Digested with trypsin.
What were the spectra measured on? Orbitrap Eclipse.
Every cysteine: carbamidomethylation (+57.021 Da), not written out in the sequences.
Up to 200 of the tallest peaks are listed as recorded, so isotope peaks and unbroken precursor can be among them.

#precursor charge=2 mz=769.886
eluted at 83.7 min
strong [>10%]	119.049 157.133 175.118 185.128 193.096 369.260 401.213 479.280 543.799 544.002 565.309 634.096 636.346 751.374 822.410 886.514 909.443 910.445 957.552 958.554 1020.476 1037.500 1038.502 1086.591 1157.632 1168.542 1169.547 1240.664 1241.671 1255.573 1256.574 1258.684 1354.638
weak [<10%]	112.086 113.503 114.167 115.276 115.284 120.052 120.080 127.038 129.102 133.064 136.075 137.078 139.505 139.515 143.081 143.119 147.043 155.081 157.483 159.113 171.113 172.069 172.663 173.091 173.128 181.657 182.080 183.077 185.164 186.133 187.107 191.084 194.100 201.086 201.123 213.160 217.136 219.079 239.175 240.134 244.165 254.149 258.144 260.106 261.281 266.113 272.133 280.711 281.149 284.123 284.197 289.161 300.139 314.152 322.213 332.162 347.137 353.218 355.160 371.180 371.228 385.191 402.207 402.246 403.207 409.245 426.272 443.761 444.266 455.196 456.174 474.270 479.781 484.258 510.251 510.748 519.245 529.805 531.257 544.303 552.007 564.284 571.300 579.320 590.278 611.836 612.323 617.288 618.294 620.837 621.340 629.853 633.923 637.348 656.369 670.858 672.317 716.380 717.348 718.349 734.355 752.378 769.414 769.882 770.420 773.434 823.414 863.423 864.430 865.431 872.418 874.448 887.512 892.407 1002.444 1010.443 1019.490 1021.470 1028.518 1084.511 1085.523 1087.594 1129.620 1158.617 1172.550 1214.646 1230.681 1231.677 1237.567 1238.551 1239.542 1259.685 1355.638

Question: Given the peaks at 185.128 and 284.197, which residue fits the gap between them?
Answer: For a gap of 99.069, the match is valine (V), with residue mass 99.068.

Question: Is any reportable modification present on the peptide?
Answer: No.

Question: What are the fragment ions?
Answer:
mz,ion
175.118,y_1
289.161,y_2
402.246,y_3
565.309,y_4
636.346,y_5
751.374,y_6
822.410,y_7
909.443,y_8
1037.500,y_9
1168.542,y_10
1255.573,y_11
1354.638,y_12
185.128,b_2
284.197,b_3
371.228,b_4
272.133,y_2-NH3
892.407,y_8-NH3
1019.490,y_9-H2O
1020.476,y_9-NH3
510.251,y_9-H2O^2
1237.567,y_11-H2O
1238.551,y_11-NH3
353.218,b_4-H2O
484.258,b_5-H2O
612.323,b_6-H2O
157.133,a_2
769.882,precursor^2
143.119,AV-CO internal
159.113,VS-CO internal
171.113,AV internal
187.107,VS internal
191.084,SM-CO internal
219.079,SM internal
240.134,AVS-H2O internal
258.144,AVS internal
260.106,MQ internal
347.137,SMQ internal
112.086,imm(R-NH3)
136.075,imm(Y)
137.078,imm(Y) M+1
186.133,b_2 M+1
510.748,y_9-H2O^2 M+1
637.348,y_5 M+1
752.378,y_6 M+1
823.414,y_7 M+1
910.445,y_8 M+1
1021.470,y_9-NH3 M+1
1038.502,y_9 M+1
1169.547,y_10 M+1
1256.574,y_11 M+1
1355.638,y_12 M+1

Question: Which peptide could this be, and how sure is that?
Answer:
* LAVSMQSADAYLNR [0.99]

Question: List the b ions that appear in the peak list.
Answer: b2, b3 and b4.

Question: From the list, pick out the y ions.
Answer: y1, y2, y3, y4, y5, y6, y7, y8, y9, y10, y11 and y12.

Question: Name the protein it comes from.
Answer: Uncharacterized protein Rv3778c (Rv3778c, P9WQ67), residues 289 to 302.

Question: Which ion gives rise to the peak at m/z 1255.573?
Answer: The m/z 1255.573 peak is y_11, meaning the last 11 residues (SMQSADAYLNR), charge 1+.